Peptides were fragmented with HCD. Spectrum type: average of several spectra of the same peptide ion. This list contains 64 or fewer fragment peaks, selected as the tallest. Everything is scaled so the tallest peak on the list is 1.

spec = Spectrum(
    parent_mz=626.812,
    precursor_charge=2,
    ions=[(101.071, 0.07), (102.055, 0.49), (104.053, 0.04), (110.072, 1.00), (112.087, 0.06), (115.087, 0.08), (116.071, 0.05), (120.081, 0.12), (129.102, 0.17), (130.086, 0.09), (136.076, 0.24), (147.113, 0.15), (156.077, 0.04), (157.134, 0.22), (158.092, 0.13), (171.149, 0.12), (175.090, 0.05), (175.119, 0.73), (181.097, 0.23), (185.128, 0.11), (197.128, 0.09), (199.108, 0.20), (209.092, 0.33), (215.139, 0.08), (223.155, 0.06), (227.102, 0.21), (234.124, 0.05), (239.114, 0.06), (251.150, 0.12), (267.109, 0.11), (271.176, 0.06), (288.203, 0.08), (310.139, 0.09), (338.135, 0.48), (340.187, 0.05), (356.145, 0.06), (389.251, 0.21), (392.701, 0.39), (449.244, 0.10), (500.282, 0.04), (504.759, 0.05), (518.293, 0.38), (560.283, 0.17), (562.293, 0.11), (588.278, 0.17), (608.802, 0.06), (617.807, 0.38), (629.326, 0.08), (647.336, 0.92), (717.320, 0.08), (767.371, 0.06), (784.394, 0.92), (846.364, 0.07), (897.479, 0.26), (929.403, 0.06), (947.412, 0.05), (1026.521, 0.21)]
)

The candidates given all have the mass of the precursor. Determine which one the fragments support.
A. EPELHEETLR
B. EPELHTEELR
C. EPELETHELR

A, which is EPELHEETLR. Matched fragment ions of the b and y series: 13 for A, 11 for B and 10 for C.

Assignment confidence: 99%
Peaks accounted for:
ion	m/z
y1	175.119
y2	288.203
y3	389.251
y4	518.293
y5	647.336
y6	784.394
y6++	392.701
y7	897.479
y7++	449.244
y8	1026.521
y9++	562.293
b2	227.102
b3	356.145
y1-NH3	158.092
y2-NH3	271.176
y4-H2O	500.282
y5-H2O	629.326
y6-NH3	767.371
y8-H2O++	504.759
b2-H2O	209.092
b3-H2O	338.135
b5-H2O	588.278
b6-H2O	717.320
b7-H2O	846.364
b8-H2O	947.412
a1	102.055
a2	199.108
parent-H2O++	617.807
int TL-H2O	197.128
int TL	215.139
int LH-CO	223.155
int HE-CO	239.114
int LH	251.150
int HE	267.109
int PEL	340.187
H immonium	110.072
R-NH3 immonium	112.087